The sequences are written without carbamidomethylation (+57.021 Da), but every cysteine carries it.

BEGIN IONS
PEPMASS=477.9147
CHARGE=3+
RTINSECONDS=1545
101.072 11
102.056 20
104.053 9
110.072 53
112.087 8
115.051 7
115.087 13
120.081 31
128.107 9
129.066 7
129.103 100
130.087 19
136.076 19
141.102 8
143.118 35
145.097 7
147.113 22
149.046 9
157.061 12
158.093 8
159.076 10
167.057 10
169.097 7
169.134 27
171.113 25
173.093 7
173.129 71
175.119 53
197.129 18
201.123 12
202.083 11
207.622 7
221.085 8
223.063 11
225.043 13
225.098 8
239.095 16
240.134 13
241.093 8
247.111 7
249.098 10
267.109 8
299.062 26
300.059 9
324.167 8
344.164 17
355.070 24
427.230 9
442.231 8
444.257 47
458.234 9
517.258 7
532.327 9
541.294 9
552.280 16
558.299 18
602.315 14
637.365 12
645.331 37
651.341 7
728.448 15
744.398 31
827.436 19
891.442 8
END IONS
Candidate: VASSPVM(+15.99)VSNPATR
P(correct): 0.99
Mods: oxidation on M7
Error: +2.4 ppm
Explained intensity: 31%
Residues the ladder does not order: V1-A2, S3-P5, P11-T13
Fragment assignments: Imm-M (104.053); Imm-R-NH3 (112.087); a2 (143.118); y1-NH3 (158.093); b2 (171.113); y1 (175.119); b3-H2O (240.134); PVM(+15.99) internal (344.164); y4-NH3 (427.230); b5 (442.231); y4 (444.257); b6 (541.294); y5 (558.299); y6 (645.331); y7 (744.398); y8-CH4SO (827.436); y8 (891.442)

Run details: Species sampled: Homo sapiens. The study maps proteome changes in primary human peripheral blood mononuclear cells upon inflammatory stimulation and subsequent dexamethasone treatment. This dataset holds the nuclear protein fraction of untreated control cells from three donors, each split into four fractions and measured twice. Recorded for this sample: material: peripheral blood mononuclear cells; treatment: untreated control; extract: nuclear proteins; method: Q Exactive LC-MS/MS. Proteolysis: trypsin. The peptide ions were fragmented by HCD.